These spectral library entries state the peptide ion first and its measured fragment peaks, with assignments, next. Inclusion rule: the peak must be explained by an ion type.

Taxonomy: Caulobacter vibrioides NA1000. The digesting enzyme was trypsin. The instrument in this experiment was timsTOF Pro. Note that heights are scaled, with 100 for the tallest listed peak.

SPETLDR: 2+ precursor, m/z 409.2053
1) (227.103 1) (int(PE))
2) (231.097 2) (int(ET))
3) (273.118 4) (y2-NH3)
4) (290.146 7) (y2)
5) (296.122 2) (b3-H2O)
6) (328.149 5) (int(PET))
7) (386.200 5) (y3-NH3)
8) (397.167 1) (b4-H2O)
9) (400.202 2) (precursor-H2O++)
10) (403.228 13) (y3)
11) (459.210 1) (int(ETLD))
12) (486.263 1) (y4-H2O)
13) (487.248 1) (y4-NH3)
14) (504.276 70) (y4)
15) (510.249 1) (b5-H2O)
16) (556.261 2) (int(PETLD))
17) (615.309 35) (y5-H2O)
18) (633.321 100) (y5)
19) (712.361 6) (y6-H2O)
20) (730.372 42) (y6)
Confidence in the match: 99%

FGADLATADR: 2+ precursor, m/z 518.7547
1) (248.141 4) (a3)
2) (276.133 7) (b3)
3) (357.178 5) (int(GADL))
4) (361.182 3) (y3)
5) (372.188 9) (y7-H2O++)
6) (391.158 21) (b4)
7) (401.201 4) (int(DLAT))
8) (416.710 5) (y8++)
9) (462.232 42) (y4)
10) (533.270 100) (y5)
11) (629.320 4) (y6-NH3)
12) (646.347 71) (y6)
13) (743.371 5) (y7-H2O)
14) (761.379 59) (y7)
15) (832.413 27) (y8)
16) (844.394 4) (b9-H2O)
17) (889.434 63) (y9)
Confidence in the match: 99%

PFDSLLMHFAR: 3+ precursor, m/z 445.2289
1) (235.108 5) (int(FD-CO))
2) (263.100 6) (int(FD))
3) (285.134 18) (int(HF))
4) (331.168 9) (y5++)
5) (360.152 8) (b3)
6) (376.197 5) (y3-NH3)
7) (393.228 25) (y3)
8) (416.173 5) (int(MHF))
9) (447.184 13) (b4)
10) (478.755 9) (y8-H2O++)
11) (513.255 24) (y4-NH3)
12) (530.283 73) (y4)
13) (536.773 5) (y9-NH3++)
14) (542.261 5) (b5-H2O)
15) (609.805 4) (y10-H2O++)
16) (644.285 6) (y5-NH3)
17) (661.323 100) (y5)
18) (774.406 28) (y6)
19) (974.527 8) (y8)
Confidence in the match: 99%

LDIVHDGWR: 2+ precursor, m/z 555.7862
1) (385.186 12) (y6++)
2) (413.274 4) (a4)
3) (418.217 8) (y3)
4) (441.269 6) (b4)
5) (533.242 30) (y4)
6) (653.281 12) (y5-NH3)
7) (670.307 100) (y5)
8) (769.371 54) (y6)
9) (882.460 26) (y7)
10) (997.490 27) (y8)
Confidence in the match: 99%

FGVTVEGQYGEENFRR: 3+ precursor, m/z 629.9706
1) (276.165 4) (a3)
2) (304.162 9) (b3)
3) (387.202 9) (b4-H2O)
4) (405.212 11) (b4)
5) (486.264 3) (b5-H2O)
6) (561.943 3) (y14+++)
7) (591.268 2) (y9-NH3++)
8) (599.785 2) (y9++)
9) (619.298 2) (y10-H2O++)
10) (623.967 6) (precursor-H2O+++)
11) (683.815 2) (y11-H2O++)
12) (692.819 41) (y11++)
13) (721.382 2) (y5)
14) (783.868 5) (y13-H2O++)
15) (800.396 2) (b8-H2O)
16) (890.420 2) (y7-NH3)
17) (907.447 3) (y7)
18) (1255.581 40) (y10)
19) (1483.692 54) (y12)
20) (1584.738 100) (y13)
21) (1683.799 24) (y14)
22) (1740.826 47) (y15)
Confidence in the match: 99%